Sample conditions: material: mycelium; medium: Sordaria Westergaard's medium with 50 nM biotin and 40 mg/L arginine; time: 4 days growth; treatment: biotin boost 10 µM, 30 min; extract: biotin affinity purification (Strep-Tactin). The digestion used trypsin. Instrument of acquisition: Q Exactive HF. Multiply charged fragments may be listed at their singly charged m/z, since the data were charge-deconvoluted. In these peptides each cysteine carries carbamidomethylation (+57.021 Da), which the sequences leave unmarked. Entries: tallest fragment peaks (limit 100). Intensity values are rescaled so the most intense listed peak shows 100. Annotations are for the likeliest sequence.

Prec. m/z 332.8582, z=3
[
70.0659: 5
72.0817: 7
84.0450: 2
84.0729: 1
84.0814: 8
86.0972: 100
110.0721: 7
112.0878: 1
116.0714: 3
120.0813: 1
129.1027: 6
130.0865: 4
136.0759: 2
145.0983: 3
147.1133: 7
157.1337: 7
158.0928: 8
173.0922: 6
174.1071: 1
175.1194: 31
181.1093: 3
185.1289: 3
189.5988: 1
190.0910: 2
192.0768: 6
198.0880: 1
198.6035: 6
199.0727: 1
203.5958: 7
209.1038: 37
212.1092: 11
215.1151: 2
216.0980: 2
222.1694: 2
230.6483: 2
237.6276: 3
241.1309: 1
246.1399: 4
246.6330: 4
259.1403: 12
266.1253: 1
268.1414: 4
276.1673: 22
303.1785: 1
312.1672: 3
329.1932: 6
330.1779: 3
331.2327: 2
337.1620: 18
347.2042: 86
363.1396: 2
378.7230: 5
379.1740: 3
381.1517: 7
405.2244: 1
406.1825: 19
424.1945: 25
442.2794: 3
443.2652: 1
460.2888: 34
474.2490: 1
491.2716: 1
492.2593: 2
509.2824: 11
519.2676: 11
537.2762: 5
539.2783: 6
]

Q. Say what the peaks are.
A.
mz,ion
86.0972,imm. L/I
347.2042,y3
209.1038,b2
460.2888,y4
175.1194,y1
424.1945,b4
276.1673,y2
406.1825,b4-H2O
337.1620,b3
259.1403,y2-NH3
509.2824,a5
519.2676,b5-H2O
158.0928,y1-NH3
110.0721,imm. H
203.5958,b4-H2O++
157.1337,LA-CO internal
329.1932,y3-H2O
173.0922,AT internal
537.2762,b5
330.1779,y3-NH3
181.1093,a2
145.0983,AT-CO internal
185.1289,LA internal
442.2794,y4-H2O
216.0980,QS internal
230.6483,y4++
84.0450,imm. Q-NH3
174.1071,y3++
198.0880,QS-H2O internal
112.0878,imm. R-NH3
266.1253,HQ internal
443.2652,y4-NH3

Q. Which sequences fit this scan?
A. AHQSLLATR [0.99]

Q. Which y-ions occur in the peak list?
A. y1, y2, y3 and y4.

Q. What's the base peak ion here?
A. m/z: 86.0972 | Ion: imm. L/I | Description: the immonium ion of leucine or isoleucine